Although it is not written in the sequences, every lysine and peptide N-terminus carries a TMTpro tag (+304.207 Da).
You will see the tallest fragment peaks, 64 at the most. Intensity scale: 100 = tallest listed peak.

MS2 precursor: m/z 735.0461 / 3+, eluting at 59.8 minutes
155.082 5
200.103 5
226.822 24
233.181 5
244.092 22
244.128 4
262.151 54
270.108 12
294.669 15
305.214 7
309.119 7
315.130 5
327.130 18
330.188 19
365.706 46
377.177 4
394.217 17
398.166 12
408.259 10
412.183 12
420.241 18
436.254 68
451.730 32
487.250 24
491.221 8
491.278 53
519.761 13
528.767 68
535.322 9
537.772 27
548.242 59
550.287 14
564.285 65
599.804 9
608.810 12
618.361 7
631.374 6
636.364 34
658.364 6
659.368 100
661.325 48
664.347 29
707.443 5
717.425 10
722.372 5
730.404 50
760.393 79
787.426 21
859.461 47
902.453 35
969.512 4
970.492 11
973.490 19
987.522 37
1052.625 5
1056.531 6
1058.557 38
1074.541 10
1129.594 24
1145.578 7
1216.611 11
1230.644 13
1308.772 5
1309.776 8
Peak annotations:
262.151: y2
377.177: y3
491.221: y4
548.242: y5
661.325: y6
760.393: y7
859.461: y8
987.522: y9
1058.557: y10
1129.594: y11
1230.644: y12
420.241: b1
491.278: b2
659.368: b4
730.404: b5
787.426: b6
902.453: b7
973.490: b8
1074.541: b9
1145.578: b10
1216.611: b11
969.512: y9-H2O
970.492: y9-NH3
1056.531: b9-H2O
631.374: a4
200.103: internal AQ
244.092: internal AGD
244.128: internal ATA
315.130: internal AAGD
412.183: internal PAAGD
305.214: cleaved tag
Likeliest peptide: DAPAAGDATAAQVVLGNDSR [0.99]
Explained intensity: 56%; Organism: Bdellovibrio bacteriovorus

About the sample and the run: The sample was prepared from Bdellovibrio bacteriovorus HD100. Digestion was done with trypsin. Instrument for these spectra: Orbitrap Fusion Lumos.